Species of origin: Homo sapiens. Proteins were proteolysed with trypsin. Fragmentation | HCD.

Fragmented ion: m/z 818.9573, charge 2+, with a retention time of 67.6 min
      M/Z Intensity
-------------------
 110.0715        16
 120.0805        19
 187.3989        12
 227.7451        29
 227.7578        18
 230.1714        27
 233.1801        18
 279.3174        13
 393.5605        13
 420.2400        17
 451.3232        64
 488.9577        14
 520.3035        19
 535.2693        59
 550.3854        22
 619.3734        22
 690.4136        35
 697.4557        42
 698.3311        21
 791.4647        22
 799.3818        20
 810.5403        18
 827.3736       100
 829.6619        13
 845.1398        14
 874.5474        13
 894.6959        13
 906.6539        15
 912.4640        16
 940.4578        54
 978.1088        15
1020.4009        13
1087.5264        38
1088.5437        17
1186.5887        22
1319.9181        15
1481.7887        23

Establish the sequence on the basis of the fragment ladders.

Precursor (2+) at m/z 818.9573: neutral mass 1635.900 Da.

For the y series, read from the C-terminus and start from water plus a proton (19.018):
y1 451.3232: +432.3054 = K(+304.21)
y2 550.3854: +99.0622 = V
y3 697.4557: +147.0703 = F
y4 810.5403: +113.0846 = L/I
Taking the last y ion from MH+ leaves 826.37 = a gap, left open

The b ions, taken from the N-terminus, build up from a proton (1.007):
b1 420.2400: +419.2327 = D with the terminal +304.21
b2 535.2693: +115.0293 = D
b3 698.3311: +163.0618 = Y
b4 827.3736: +129.0425 = E
b5 940.4578: +113.0842 = L/I
b6 1087.5264: +147.0686 = F
b7 1186.5887: +99.0623 = V
From the last b ion up to MH+ less water: 432.31 = K(+304.21)

It matches [TMTpro]-DDYEIFVK[TMTpro], which is 1635.901 Da by calculation. The ladders do not distinguish L from I.

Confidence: 99%
Interpreted peaks: 120.0805 -> F immonium; 420.2400 -> b1; 451.3232 -> y1; 535.2693 -> b2; 550.3854 -> y2; 697.4557 -> y3; 698.3311 -> b3; 799.3818 -> a4; 810.5403 -> y4; 827.3736 -> b4; 912.4640 -> a5; 940.4578 -> b5; 1087.5264 -> b6; 1186.5887 -> b7